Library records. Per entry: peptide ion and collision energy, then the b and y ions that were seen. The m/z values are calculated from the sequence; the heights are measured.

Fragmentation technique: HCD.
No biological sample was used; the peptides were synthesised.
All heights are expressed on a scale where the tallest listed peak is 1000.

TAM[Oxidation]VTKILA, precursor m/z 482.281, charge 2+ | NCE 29
	173.0921: 780 b2
	203.1390: 500 y2
	316.2231: 40 y3
	320.1275: 370 b3
	324.6729: 150 b6++
	381.2149: 190 b7++
	396.2384: 750 y7++
	419.1959: 190 b4
	431.7570: 220 y8++
	437.7570: 180 b8++
	444.3181: 140 y4
	520.2436: 200 b5
	545.3657: 600 y5
	644.4341: 470 y6
	648.3385: 300 b6
	761.4226: 1000 b7
	791.4695: 730 y7
	862.5067: 50 y8
	874.5067: 120 b8

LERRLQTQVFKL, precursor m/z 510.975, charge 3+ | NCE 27
	132.1019: 180 y1
	260.1969: 160 y2
	407.2653: 20 y3
	513.2961: 150 b8++
	562.8304: 470 b9++
	636.3646: 1000 b10++
	700.4120: 320 b11++
	709.4174: 170 y11++

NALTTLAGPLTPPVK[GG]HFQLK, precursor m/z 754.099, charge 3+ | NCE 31
	147.1128: 40 y1
	186.0873: 250 b2
	260.1969: 30 y2
	268.1656: 70 y4++
	299.1714: 310 b3
	388.2554: 10 y3
	400.2191: 90 b4
	501.2667: 30 b5
	535.3239: 70 y4
	555.8246: 50 y8++
	604.3510: 690 y9++
	614.3508: 20 b6
	654.8748: 110 y10++
	672.3828: 80 y5
	759.9432: 150 y12++
	788.4539: 180 y13++
	823.9725: 100 y14++
	880.5145: 50 y15++
	914.5207: 60 y6
	931.0383: 70 y16++
	981.5622: 90 y17++
	1110.6418: 140 y8
	1207.6946: 1000 y9
	1308.7423: 120 y10
	1518.8792: 40 y12
	1575.9005: 50 y13